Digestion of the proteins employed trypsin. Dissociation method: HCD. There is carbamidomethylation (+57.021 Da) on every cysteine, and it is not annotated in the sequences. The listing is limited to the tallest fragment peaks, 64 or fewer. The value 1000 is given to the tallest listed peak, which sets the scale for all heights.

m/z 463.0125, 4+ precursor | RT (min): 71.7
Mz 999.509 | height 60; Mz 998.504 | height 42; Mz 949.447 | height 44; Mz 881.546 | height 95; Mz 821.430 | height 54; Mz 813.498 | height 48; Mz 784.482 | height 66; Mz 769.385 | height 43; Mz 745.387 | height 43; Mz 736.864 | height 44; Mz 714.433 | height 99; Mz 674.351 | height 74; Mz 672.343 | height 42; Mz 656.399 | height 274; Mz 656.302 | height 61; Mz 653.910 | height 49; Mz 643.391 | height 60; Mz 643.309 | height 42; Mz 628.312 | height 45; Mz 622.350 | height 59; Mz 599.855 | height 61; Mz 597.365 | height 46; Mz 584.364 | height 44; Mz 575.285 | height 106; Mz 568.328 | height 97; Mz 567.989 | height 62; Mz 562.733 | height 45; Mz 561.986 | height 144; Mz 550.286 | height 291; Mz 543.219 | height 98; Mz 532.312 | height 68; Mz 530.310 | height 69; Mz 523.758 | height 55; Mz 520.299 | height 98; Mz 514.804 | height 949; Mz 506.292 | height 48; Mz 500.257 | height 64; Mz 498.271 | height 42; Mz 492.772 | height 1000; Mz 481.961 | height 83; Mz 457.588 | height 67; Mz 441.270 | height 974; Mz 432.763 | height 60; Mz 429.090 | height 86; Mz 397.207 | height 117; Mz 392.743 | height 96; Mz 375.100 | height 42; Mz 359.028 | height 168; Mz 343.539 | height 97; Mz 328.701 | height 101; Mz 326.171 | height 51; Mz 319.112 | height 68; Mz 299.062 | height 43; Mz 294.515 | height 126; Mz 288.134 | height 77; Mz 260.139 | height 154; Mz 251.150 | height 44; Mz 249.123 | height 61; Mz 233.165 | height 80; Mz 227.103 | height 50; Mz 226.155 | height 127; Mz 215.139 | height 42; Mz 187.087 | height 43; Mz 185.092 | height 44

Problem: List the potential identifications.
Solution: FQ(deam)EHIIQAPKPVEAIK (near certain, 99%)

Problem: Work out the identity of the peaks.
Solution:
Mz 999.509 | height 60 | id none; Mz 998.504 | height 42 | id none; Mz 949.447 | height 44 | id none; Mz 881.546 | height 95 | id y8; Mz 821.430 | height 54 | id none; Mz 813.498 | height 48 | id none; Mz 784.482 | height 66 | id y7; Mz 769.385 | height 43 | id b6; Mz 745.387 | height 43 | id none; Mz 736.864 | height 44 | id none; Mz 714.433 | height 99 | id none; Mz 674.351 | height 74 | id none; Mz 672.343 | height 42 | id none; Mz 656.399 | height 274 | id y6; Mz 656.302 | height 61 | id b5; Mz 653.910 | height 49 | id y12²⁺; Mz 643.391 | height 60 | id none; Mz 643.309 | height 42 | id none; Mz 628.312 | height 45 | id a5; Mz 622.350 | height 59 | id none; Mz 599.855 | height 61 | id none; Mz 597.365 | height 46 | id y11²⁺; Mz 584.364 | height 44 | id none; Mz 575.285 | height 106 | id none; Mz 568.328 | height 97 | id y15³⁺ M+1; Mz 567.989 | height 62 | id y15³⁺; Mz 562.733 | height 45 | id none; Mz 561.986 | height 144 | id none; Mz 550.286 | height 291 | id none; Mz 543.219 | height 98 | id b4; Mz 532.312 | height 68 | id y10-NH3²⁺; Mz 530.310 | height 69 | id none; Mz 523.758 | height 55 | id none; Mz 520.299 | height 98 | id none; Mz 514.804 | height 949 | id none; Mz 506.292 | height 48 | id none; Mz 500.257 | height 64 | id none; Mz 498.271 | height 42 | id none; Mz 492.772 | height 1000 | id none; Mz 481.961 | height 83 | id y13³⁺; Mz 457.588 | height 67 | id none; Mz 441.270 | height 974 | id y8²⁺; Mz 432.763 | height 60 | id y8-NH3²⁺; Mz 429.090 | height 86 | id none; Mz 397.207 | height 117 | id int PVEA; Mz 392.743 | height 96 | id y7²⁺; Mz 375.100 | height 42 | id none; Mz 359.028 | height 168 | id none; Mz 343.539 | height 97 | id none; Mz 328.701 | height 101 | id y6²⁺; Mz 326.171 | height 51 | id int PVE; Mz 319.112 | height 68 | id none; Mz 299.062 | height 43 | id none; Mz 294.515 | height 126 | id y8³⁺; Mz 288.134 | height 77 | id none; Mz 260.139 | height 154 | id none; Mz 251.150 | height 44 | id none; Mz 249.123 | height 61 | id a2; Mz 233.165 | height 80 | id none; Mz 227.103 | height 50 | id none; Mz 226.155 | height 127 | id none; Mz 215.139 | height 42 | id none; Mz 187.087 | height 43 | id none; Mz 185.092 | height 44 | id none

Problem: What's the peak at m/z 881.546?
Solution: The ion at m/z 881.546 is y8, corresponding to the last 8 residues (PKPVEAIK), charge 1+.